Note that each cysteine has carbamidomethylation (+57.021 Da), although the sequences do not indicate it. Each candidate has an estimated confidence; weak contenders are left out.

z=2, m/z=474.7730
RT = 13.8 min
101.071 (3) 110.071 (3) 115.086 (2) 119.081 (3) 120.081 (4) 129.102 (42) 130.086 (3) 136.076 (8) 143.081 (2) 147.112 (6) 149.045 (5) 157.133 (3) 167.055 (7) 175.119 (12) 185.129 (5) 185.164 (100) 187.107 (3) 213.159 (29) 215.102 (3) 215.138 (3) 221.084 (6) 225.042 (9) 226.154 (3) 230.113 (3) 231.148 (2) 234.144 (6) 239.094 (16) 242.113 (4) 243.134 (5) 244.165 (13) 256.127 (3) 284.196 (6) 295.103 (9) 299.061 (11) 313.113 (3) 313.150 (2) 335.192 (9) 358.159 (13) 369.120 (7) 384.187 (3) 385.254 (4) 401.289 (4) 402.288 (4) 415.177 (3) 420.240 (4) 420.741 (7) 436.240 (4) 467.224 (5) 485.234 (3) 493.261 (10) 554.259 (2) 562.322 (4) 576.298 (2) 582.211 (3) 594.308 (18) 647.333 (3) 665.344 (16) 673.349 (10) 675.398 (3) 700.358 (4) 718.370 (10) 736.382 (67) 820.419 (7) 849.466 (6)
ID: VIAATGTTSK (prob. 99%)
Elemental formula: C40H73N11O15; Theoretical neutral mass: 947.5288 Da; Bonds covered: 9 of 9; Source protein: RNA polymerase II-associated protein 3 (RPAP3, Q9H6T3); Neutral mass: 947.531 Da; Order not fixed by the main ion series: none
Peak annotations: 115.086 is internal AA-CO | 129.102 is y1-H2O+ | 130.086 is y1-NH3+ | 143.081 is internal AA | 147.112 is y1+ | 157.133 is internal IA-CO | 185.129 is internal IA | 185.164 is a2+ | 213.159 is b2+ | 230.113 is internal ATG | 234.144 is y2+ | 284.196 is b3+ | 335.192 is y3+ | 436.240 is y4+ | 493.261 is y5+ | 576.298 is y6-H2O+ | 594.308 is y6+ | 647.333 is y7-H2O+ | 665.344 is y7+ | 718.370 is y8-H2O+ | 736.382 is y8+ | 849.466 is y9+

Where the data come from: The sample is from Homo sapiens. Conditions of this sample: run type: fraction series; strain: MHCC97H; material: cells; health: hepatocellular carcinoma; method: Q Exactive, data-dependent LC-MS/MS. Fragmentation by HCD.